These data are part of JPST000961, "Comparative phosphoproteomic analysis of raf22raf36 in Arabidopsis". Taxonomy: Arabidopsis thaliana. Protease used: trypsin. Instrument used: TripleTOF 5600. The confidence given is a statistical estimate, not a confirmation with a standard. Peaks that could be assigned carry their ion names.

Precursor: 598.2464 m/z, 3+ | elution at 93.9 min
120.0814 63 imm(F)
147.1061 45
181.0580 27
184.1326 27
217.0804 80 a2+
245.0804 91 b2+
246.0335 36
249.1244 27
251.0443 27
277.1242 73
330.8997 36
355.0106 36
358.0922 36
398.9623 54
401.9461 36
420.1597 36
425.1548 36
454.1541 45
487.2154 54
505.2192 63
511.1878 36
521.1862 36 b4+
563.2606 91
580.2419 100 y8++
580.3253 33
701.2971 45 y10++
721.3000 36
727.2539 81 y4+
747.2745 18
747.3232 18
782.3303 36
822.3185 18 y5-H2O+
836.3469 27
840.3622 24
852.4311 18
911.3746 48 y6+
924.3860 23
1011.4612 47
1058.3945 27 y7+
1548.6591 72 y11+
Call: DEFELTM[Oxidation]ALSGC[Glutathione]R (prob. 85%)
PTMs: oxidation on M7 and glutathionylation on C12; Molecular formula: C71H113N19O29S3; Precursor error: +3.3 ppm; Cleavages seen: 7 of 12; Neutral mass: 1791.717 Da; Stretches of unproven order: D1-E2, A8-L9, S10-R13